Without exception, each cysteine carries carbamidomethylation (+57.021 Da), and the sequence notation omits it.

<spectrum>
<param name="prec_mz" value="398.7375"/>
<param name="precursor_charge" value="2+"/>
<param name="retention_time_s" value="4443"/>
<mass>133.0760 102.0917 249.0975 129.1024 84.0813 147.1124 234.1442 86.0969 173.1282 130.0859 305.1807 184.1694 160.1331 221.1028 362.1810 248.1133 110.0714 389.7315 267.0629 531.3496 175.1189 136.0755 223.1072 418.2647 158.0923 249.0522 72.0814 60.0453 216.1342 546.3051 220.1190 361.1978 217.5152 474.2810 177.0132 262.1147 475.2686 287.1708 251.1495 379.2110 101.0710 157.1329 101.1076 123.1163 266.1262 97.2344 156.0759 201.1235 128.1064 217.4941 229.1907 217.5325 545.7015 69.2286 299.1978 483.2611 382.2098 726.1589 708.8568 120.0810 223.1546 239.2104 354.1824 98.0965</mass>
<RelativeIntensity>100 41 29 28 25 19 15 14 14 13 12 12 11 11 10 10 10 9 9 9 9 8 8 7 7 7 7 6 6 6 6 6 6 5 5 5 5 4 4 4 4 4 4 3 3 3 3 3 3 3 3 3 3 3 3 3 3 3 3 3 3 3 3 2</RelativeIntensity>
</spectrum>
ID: QHLLASK
Certainty: 99%
Also possible: none
Molecular formula: C35H61N11O10 | Calculated mass: 795.4603 Da | Mass error: +0.2 ppm | Explained intensity: 45% | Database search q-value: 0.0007 | Protein's organism: Danio rerio | Neutral mass: 795.460 Da
Fragment annotation:
60.0453 → imm S
84.0813 → imm K-NH3
86.0969 → imm L/I
101.0710 → a1+
101.1076 → imm K
110.0714 → imm H
129.1024 → y1-H2O+
130.0859 → y1-NH3+
147.1124 → y1+
201.1235 → y4-NH3++
216.1342 → y2-H2O+
234.1442 → y2+
248.1133 → b2-H2O+
249.0975 → b2-NH3+
266.1262 → b2+
287.1708 → y3-H2O+
305.1807 → y3+
361.1978 → b3-H2O+
362.1810 → b3-NH3+
379.2110 → b3+
389.7315 → precursor-H2O++
418.2647 → y4+
474.2810 → b4-H2O+
475.2686 → b4-NH3+
531.3496 → y5+
546.3051 → b5-NH3+

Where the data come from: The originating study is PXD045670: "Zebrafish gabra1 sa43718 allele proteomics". Sample origin: Danio rerio. The sample: material: whole brain homogenate. The enzyme used for digestion was trypsin. The instrument was Q Exactive.